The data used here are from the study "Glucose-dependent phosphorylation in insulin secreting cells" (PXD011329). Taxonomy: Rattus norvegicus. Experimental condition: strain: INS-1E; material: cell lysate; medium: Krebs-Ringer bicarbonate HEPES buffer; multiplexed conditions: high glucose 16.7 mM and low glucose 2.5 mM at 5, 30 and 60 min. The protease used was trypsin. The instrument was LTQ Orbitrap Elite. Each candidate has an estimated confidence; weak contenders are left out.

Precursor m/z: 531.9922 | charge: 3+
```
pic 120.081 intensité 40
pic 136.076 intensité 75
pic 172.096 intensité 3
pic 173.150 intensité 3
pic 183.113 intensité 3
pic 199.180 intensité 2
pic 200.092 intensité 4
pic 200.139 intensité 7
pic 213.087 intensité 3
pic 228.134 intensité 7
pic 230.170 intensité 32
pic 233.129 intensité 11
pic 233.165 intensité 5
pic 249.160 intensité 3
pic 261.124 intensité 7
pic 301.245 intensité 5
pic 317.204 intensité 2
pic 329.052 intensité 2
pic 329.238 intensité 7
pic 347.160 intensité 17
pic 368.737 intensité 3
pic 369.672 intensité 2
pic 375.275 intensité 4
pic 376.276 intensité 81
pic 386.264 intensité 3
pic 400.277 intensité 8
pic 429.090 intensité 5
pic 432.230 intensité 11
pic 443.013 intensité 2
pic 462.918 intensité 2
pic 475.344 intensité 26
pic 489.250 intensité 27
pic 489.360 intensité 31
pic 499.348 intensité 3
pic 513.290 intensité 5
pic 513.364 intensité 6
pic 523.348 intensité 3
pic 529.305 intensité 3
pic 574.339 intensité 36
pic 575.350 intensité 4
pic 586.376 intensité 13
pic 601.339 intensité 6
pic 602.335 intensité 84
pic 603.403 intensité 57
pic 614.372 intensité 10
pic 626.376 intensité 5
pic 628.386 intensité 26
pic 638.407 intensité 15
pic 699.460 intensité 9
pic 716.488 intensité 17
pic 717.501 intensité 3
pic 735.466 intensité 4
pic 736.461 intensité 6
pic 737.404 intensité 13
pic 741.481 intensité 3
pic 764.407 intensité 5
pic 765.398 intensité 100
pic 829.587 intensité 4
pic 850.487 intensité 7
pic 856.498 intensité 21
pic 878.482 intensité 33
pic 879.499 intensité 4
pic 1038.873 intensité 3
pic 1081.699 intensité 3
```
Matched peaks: y1 +K[TMT6plex] = 376.276, y2 +L = 489.360, y3 +N = 603.403, y4 +I = 716.488, b1 +[TMT6plex]-S = 317.204, b2 +D = 432.230, b3 +G = 489.250, b4 +I = 602.335, b5 +Y = 765.398, b6 +I = 878.482, y3-NH3 = 586.376, y4-NH3 = 699.460, a4 = 574.339, a5 = 737.404, a6 = 850.487, internal-IN-CO = 200.139, internal-IN = 228.134, imm(Y) = 136.076, intact tag = 230.170
Rank 1: [TMT6plex]-SDGIYIINLK[TMT6plex] (very high, 99%)
PTMs: a TMT 6/10/11-plex tag on the N-terminus and a TMT 6/10/11-plex tag on K10
Chemical formula: C68[13C]8H126N14[15N]2O20
Theoretical neutral mass: 1592.9543 Da
Precursor mass error: +0.3 ppm
Matched intensity: 67%
Neutral mass: 1592.955 Da
Stretches of unproven order: none